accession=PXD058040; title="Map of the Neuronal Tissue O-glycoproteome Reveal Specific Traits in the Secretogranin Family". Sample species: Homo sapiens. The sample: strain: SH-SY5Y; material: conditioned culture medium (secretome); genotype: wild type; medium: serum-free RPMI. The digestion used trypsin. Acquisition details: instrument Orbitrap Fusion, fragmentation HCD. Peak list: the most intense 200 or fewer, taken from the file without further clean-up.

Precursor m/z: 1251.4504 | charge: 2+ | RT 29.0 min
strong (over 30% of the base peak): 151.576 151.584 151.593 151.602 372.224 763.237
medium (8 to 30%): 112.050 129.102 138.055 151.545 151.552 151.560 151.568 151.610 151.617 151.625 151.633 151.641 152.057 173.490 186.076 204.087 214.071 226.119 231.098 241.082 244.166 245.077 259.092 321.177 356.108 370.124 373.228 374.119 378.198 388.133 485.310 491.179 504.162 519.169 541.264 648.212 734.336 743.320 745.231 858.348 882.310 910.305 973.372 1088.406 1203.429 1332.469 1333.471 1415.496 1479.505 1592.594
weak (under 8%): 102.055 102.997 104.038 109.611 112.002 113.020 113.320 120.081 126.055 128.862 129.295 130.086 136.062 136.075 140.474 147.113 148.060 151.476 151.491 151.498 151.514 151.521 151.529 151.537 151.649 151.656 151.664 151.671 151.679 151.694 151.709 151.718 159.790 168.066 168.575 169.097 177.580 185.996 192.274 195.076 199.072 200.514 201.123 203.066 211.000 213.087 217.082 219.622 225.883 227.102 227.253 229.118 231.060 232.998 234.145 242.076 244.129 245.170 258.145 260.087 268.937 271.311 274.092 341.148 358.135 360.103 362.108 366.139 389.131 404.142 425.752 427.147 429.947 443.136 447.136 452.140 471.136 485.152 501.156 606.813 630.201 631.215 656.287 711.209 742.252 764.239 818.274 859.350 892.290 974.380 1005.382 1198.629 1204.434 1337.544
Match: [Carbamidomethyl]-DSGSDEDFLM[Oxidation]EDDDDSDYGSSK
Conf.: uncertain, 55%
Lower-ranked matches: D[Carbamidomethyl]SGSDEDFLM[Oxidation]EDDDDSDYGSSK, outside chance, 5%; something unlisted, uncertain, 40%
Localization is not certain.
Ion assignments (first sequence):
y1 147.113
y2 234.145
y3 321.177
y4 378.198
y5 541.264
y6 656.287
y7 743.320
y8 858.348
y9 973.372
y10 1088.406
y11 1203.429
y12 1332.469
y13 1479.505
y14 1592.594
b2 260.087
b4 404.142
b5 519.169
b6 648.212
b7 763.237
b8 910.305
y1-18 129.102
y1-17 130.086
b2-18 242.076
b5-18 501.156
b6-18 630.201
b7-18 745.231
b8-18 892.290
b9-18 1005.382
a8 882.310
internal-DED 360.103
internal-GSDE 389.131
internal-SDED 447.136
imm(E) 102.055
imm(F) 120.081
imm(Y) 136.075
b7 isotope 764.239
y8 isotope 859.350
y9 isotope 974.380
y11 isotope 1204.434
y12 isotope 1333.471